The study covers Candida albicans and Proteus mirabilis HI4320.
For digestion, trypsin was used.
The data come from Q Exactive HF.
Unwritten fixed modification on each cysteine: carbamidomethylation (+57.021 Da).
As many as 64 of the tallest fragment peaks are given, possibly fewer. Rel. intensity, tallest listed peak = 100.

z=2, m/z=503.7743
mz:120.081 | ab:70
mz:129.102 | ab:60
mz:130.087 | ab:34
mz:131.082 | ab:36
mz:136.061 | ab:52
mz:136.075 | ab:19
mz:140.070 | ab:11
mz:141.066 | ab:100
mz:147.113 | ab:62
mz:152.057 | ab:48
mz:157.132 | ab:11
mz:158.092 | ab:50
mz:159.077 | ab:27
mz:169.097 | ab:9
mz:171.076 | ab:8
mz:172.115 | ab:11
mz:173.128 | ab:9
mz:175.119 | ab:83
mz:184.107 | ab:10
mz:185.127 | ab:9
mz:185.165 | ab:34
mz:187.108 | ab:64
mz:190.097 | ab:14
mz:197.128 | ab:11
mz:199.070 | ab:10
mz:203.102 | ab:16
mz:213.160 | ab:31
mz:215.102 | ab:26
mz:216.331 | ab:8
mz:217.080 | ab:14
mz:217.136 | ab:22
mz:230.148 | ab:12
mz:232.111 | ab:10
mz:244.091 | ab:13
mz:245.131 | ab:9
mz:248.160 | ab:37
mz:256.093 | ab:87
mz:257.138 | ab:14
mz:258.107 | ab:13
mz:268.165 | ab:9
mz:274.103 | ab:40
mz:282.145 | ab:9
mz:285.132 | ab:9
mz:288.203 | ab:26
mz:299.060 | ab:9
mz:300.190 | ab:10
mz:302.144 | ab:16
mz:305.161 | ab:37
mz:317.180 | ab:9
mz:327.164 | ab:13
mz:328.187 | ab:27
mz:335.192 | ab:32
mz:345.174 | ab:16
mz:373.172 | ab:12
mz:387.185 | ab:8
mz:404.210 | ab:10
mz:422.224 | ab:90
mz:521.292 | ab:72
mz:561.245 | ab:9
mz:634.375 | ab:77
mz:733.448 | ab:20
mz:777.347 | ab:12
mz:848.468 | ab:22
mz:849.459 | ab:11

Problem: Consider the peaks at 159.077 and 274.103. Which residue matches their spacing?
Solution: gap=115.026; residue=aspartate (D); residue mass=115.027

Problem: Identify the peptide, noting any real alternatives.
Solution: GTDVLVSSTK
Certainty: 99%

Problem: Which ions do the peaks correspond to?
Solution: y1 = 147.113, y2 = 248.160, y3 = 335.192, y4 = 422.224, y5 = 521.292, y6 = 634.375, y7 = 733.448, y8 = 848.468, b2 = 159.077, b3 = 274.103, b4 = 373.172, y1-H2O = 129.102, y1-NH3 = 130.087, y2-H2O = 230.148, y3-H2O = 317.180, y4-H2O = 404.210, b2-H2O = 141.066, b3-H2O = 256.093, a2 = 131.082, a4 = 345.174, int. VS-H2O = 169.097, int. VL-CO = 185.165, int. VS = 187.108, int. TD-H2O = 199.070, int. VL = 213.160, int. DV = 215.102, int. TD = 217.080, int. LVS = 300.190, int. DVL = 328.187

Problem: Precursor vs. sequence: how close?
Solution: Calculated m/z: 503.7744; error: -0.2 ppm.

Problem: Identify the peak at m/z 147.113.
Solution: The peak at m/z 147.113 comes from y1, that is, the last residue (K), charge 1+.

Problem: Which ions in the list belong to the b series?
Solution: b2, b3 and b4.